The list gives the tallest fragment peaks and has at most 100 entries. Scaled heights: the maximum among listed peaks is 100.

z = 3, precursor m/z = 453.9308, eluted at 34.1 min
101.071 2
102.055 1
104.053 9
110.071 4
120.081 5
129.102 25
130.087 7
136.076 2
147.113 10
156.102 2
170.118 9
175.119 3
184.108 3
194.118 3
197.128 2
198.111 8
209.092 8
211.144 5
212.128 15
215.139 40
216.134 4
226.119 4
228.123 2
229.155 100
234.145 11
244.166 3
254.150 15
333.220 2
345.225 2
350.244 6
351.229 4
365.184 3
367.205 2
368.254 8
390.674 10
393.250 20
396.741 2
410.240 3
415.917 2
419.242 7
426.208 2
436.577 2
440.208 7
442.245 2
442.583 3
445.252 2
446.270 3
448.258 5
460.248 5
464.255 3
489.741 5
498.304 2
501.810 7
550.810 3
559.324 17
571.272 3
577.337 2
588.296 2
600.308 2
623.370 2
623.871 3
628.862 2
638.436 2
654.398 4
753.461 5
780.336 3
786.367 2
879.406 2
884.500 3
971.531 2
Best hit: NKN[+0.9840]GRIVIVMSK [99%]
PTMs: deamidation on N3 | Calculated mass: 1358.7704 Da | Precursor mass error: +0.1 ppm | Intensity explained: 25% | Bond coverage: 8 of 11 | Protein's organism: Homo sapiens
Interpreted peaks: {"147.113": "y1", "234.145": "y2", "365.184": "y3", "464.255": "y4", "577.337": "y5", "501.810": "y9²⁺", "559.324": "y10²⁺", "623.370": "y11²⁺", "415.917": "y11³⁺", "498.304": "b9²⁺", "129.102": "y1-H2O", "130.087": "y1-NH3", "216.134": "y2-H2O", "550.810": "y10-NH3²⁺", "226.119": "b2-NH3", "448.258": "prec-NH3³⁺", "104.053": "immonium M", "623.871": "y11²⁺ M+1"}

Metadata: This one is from Homo sapiens. Sample details: strain: U2OS; extract: His10-SUMO-2 conjugate purification (denaturing). Digest: trypsin. Fragmentation mode: HCD.